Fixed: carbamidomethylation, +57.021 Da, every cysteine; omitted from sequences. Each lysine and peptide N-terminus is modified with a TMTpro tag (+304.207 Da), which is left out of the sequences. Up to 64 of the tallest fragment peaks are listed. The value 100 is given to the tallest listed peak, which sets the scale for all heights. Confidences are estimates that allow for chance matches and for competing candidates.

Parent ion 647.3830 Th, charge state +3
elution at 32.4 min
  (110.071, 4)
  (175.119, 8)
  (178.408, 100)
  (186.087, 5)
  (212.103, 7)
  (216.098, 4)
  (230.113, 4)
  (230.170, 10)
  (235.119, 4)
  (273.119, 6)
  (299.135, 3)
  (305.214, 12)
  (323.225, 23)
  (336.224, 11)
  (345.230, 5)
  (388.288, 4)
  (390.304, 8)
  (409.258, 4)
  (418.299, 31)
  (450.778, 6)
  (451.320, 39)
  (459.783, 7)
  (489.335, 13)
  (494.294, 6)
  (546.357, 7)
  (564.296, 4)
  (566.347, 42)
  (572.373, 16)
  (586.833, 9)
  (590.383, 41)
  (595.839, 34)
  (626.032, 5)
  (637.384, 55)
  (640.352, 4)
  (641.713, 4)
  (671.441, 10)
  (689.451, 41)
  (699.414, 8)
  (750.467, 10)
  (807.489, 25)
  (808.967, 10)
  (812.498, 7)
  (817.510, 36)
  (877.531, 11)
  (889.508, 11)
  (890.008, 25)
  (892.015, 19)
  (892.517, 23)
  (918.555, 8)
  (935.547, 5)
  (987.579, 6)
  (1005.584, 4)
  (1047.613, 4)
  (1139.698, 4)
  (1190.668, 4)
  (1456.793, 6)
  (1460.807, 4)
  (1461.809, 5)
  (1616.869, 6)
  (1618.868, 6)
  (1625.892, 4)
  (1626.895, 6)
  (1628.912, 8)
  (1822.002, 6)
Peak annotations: 186.087 int(QG) | 212.103 int(QT-H2O) | 216.098 int(SQ) | 230.113 int(QT) | 273.119 int(SQG) | 305.214 whole tag | 390.304 a1 | 418.299 b1 | 451.320 y1 | 489.335 b2 | 566.347 y2 | 572.373 b3-H2O | 590.383 b3 | 637.384 y3 | 641.713 precursor-NH3^3+ | 671.441 b4-H2O | 689.451 b4 | 750.467 y4 | 807.489 y5 | 817.510 b5 | 918.555 b6 | 935.547 y6 | 987.579 b7-H2O | 1005.584 b7 | 1190.668 b9
Shortlist:
1. IATVQTSQGLADK, 0.99
Theoretical neutral mass: 1939.1235 Da
Explained intensity: 51%
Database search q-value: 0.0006
Source protein: Multifunctional protein CAD (CAD, P27708)
Taxon: Homo sapiens
Specificity: one end was not made by the enzyme
Residues the ladder does not order: none

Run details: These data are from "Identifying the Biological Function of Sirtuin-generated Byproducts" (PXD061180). The sample derives from Homo sapiens. The sample: strain: HCT116; material: cell lysate; extract: soluble fraction after 48-58 °C heat gradient; multiplexed treatments: water control, O-acetyl-ADP-ribose, ADP-ribose, nicotinamide, NAD, AMP (1 mM each). Peptides were produced with trypsin as the protease. Mass spectrometer: Orbitrap Fusion Lumos. Fragmentation method: HCD.